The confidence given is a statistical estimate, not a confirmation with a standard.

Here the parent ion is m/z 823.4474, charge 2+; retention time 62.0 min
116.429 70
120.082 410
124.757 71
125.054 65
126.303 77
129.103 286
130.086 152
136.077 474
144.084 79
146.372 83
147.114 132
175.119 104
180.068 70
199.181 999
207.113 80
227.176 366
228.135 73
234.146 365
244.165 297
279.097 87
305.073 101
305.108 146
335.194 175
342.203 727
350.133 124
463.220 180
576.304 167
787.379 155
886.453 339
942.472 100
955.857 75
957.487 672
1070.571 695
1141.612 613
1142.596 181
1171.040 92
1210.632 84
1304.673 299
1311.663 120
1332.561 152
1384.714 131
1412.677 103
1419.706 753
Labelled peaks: y1 +K (147.11) | y2 +S (234.15) | y3 +T (335.19) | y7 (787.38) | y8 +V (886.45) | y9 +A (957.49) | y10 +L (1070.57) | y11 +A (1141.61) | y12 +Y (1304.67) | y13 +D (1419.71) | b2 +LL (227.18) | b3 +D (342.20) | b5 +YA (576.30) | b11 (1210.63) | y1-H2O (129.10) | y1-NH3 (130.09) | a2 (199.18) | DY internal (279.10) | DYA internal (350.13) | LDYA internal (463.22) | Imm-Y (136.08)
Candidate: LLDYALAVETVTTSK and a sodium ion in place of a proton (+21.982 Da), position not fixed by the fragments (strong, 90%)
Protein: ATP citrate synthase (acl1, A0A8S8ZNB4)
Residues: 563-577

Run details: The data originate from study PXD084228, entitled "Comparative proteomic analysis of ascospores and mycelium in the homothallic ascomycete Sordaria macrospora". The sample analysed here came from Sordaria macrospora. Experimental condition: genotype: wild type; medium: SWG medium. Digestion: trypsin. Acquisition details: instrument Q Exactive HF, fragmentation HCD.